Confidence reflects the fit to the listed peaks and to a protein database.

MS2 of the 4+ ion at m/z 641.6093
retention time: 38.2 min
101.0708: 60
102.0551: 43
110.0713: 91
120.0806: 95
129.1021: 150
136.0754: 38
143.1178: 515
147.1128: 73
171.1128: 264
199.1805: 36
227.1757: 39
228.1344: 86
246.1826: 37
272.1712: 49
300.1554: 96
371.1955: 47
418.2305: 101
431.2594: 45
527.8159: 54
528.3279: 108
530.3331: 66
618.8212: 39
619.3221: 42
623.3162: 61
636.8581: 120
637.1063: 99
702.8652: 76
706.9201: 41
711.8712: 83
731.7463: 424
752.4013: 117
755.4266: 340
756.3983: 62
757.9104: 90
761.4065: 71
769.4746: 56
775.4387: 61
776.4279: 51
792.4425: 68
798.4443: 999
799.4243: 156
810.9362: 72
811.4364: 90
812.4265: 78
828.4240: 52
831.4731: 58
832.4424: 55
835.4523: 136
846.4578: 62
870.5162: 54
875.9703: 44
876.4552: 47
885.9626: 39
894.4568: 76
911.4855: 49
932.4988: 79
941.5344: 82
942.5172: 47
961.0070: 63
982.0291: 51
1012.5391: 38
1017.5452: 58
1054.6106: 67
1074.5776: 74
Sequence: AVEAPLRQLACNAGREGALIVANVK, 0.90
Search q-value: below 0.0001; Protein match: Chaperonin GroEL (groEL, B2UKV8); Taxon: Akkermansia muciniphila; Observed mass: 2562.408 Da; Order taken from the database: P5-A10, C11-L19, A22-N23
Assigned peaks:
101.0708: 60 <imm(Q)>
102.0551: 43 <imm(E)>
110.0713: 91 <n/a>
120.0806: 95 <n/a>
129.1021: 150 <y1-H2O>
136.0754: 38 <n/a>
143.1178: 515 <a2>
147.1128: 73 <y1>
171.1128: 264 <b2>
199.1805: 36 <internal LI-CO>
227.1757: 39 <internal LI>
228.1344: 86 <n/a>
246.1826: 37 <y2>
272.1712: 49 <n/a>
300.1554: 96 <b3>
371.1955: 47 <b4>
418.2305: 101 <n/a>
431.2594: 45 <y4>
527.8159: 54 <n/a>
528.3279: 108 <n/a>
530.3331: 66 <y5>
618.8212: 39 <n/a>
619.3221: 42 <n/a>
623.3162: 61 <n/a>
636.8581: 120 <n/a>
637.1063: 99 <precursor-H2O 4+>
702.8652: 76 <n/a>
706.9201: 41 <n/a>
711.8712: 83 <n/a>
731.7463: 424 <y21 3+>
752.4013: 117 <n/a>
755.4266: 340 <y22 3+>
756.3983: 62 <n/a>
757.9104: 90 <y15 2+>
761.4065: 71 <n/a>
769.4746: 56 <n/a>
775.4387: 61 <n/a>
776.4279: 51 <n/a>
792.4425: 68 <n/a>
798.4443: 999 <y23 3+>
799.4243: 156 <n/a>
810.9362: 72 <n/a>
811.4364: 90 <n/a>
812.4265: 78 <n/a>
828.4240: 52 <n/a>
831.4731: 58 <y24 3+>
832.4424: 55 <n/a>
835.4523: 136 <n/a>
846.4578: 62 <n/a>
870.5162: 54 <n/a>
875.9703: 44 <n/a>
876.4552: 47 <n/a>
885.9626: 39 <n/a>
894.4568: 76 <n/a>
911.4855: 49 <n/a>
932.4988: 79 <n/a>
941.5344: 82 <n/a>
942.5172: 47 <n/a>
961.0070: 63 <b19 2+>
982.0291: 51 <n/a>
1012.5391: 38 <n/a>
1017.5452: 58 <b20 2+>
1054.6106: 67 <n/a>
1074.5776: 74 <n/a>

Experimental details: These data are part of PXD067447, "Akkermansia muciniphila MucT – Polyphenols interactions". Biological source: Akkermansia muciniphila ATCC BAA-835. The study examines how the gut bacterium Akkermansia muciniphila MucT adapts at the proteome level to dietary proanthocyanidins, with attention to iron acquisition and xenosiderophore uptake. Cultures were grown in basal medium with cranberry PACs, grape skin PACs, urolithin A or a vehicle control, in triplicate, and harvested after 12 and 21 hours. Sample details: strain: MucT (ATCC BAA-835); material: cells; medium: basal medium; treatment: vehicle control; time: 21 h. The proteins underwent trypsin digestion. Acquisition: HCD on Orbitrap Exploris 480.